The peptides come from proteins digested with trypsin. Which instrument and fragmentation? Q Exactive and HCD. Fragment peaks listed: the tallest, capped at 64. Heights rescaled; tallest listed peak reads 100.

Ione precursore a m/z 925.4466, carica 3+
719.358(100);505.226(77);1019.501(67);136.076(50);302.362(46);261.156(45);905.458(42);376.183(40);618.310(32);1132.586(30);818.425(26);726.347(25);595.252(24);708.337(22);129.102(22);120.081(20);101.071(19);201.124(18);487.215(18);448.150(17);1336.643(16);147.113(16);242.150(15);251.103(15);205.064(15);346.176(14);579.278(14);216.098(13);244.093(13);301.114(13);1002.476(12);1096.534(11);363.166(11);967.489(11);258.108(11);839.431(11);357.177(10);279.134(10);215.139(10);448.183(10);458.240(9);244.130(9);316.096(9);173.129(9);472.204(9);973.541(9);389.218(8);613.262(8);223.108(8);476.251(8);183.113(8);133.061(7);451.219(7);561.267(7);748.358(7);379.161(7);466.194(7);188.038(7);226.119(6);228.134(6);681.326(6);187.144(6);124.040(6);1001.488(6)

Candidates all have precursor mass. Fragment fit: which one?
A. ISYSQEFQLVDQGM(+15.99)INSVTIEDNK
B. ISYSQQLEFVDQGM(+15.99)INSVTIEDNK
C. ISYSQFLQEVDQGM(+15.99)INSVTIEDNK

It is C, ISYSQFLQEVDQGM(+15.99)INSVTIEDNK. The number of matched b and y ions is 15 for A, 15 for B and 18 for C.

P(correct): 99%
Ion assignments: y_1 147.113, y_2 261.156, y_3 376.183, y_4 505.226, y_5 618.310, y_6 719.358, y_7 818.425, y_8 905.458, y_9 1019.501, y_10 1132.586, y_12 1336.643, b_2 201.124, b_4 451.219, b_5 579.278, b_6 726.347, b_7 839.431, b_8 967.489, b_9 1096.534, y_1-18 129.102, y_2-17 244.130, y_4-18 487.215, y_9-18 1001.488, y_9-17 1002.476, b_2-18 183.113, b_3-18 346.176, b_5-18 561.267, b_6-18 708.337, a_2 173.129, int TI-28 187.144, int GM(+15.99) 205.064, int TI 215.139, int SQ 216.098, int SY-28 223.108, int IN 228.134, int LQ 242.150, int DQ 244.093, int SY 251.103, int QE 258.108, int DQG 301.114, int QEV 357.177, int SQF 363.166, int YSQ 379.161, int QFL 389.218, int DQGM(+15.99) 448.150, int SYSQ 466.194, int QEVD 472.204, int SQFL 476.251, Q immonium 101.071, F immonium 120.081, Y immonium 136.076